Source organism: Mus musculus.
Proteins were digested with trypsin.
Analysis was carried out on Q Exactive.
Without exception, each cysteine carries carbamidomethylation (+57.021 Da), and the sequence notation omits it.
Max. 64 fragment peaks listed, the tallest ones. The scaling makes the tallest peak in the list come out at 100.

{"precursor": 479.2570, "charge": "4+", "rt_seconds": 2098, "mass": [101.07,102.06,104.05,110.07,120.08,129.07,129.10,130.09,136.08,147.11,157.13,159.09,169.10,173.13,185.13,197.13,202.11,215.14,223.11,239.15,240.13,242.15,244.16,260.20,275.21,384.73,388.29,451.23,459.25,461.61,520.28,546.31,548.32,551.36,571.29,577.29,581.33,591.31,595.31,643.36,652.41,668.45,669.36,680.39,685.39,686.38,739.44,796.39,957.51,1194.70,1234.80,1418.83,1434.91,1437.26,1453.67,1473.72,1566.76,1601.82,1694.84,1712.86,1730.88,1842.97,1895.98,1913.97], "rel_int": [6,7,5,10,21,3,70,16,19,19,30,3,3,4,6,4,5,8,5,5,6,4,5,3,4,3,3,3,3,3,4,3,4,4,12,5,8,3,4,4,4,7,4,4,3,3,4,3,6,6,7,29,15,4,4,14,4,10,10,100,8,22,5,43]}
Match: ALQKYEKEKFEEMIK (99%)
Theoretical neutral mass: 1912.9968 Da
Error: +1.1 ppm
Explained intensity: 56%
Cleavages seen: 9 of 14
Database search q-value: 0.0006
Residues whose order the peaks leave open: Y5-E6, K7-K9, F10-E11, E12-M13
Marked peaks:
147.11: y1 +K
260.20: y2 +I
520.28: y4 +EM
796.39: y6 +FE
591.31: y9++ +KEK
1473.72: y11 +YE
1601.82: y12 +K
1842.97: y14 +LQ
185.13: b2 +AL
129.10: y1-H2O
130.09: y1-NH3
1712.86: y13-NH3
157.13: a2
957.51: p++
242.15: internal-LQ
101.07: Q immonium
102.06: E immonium
104.05: M immonium
120.08: F immonium
136.08: Y immonium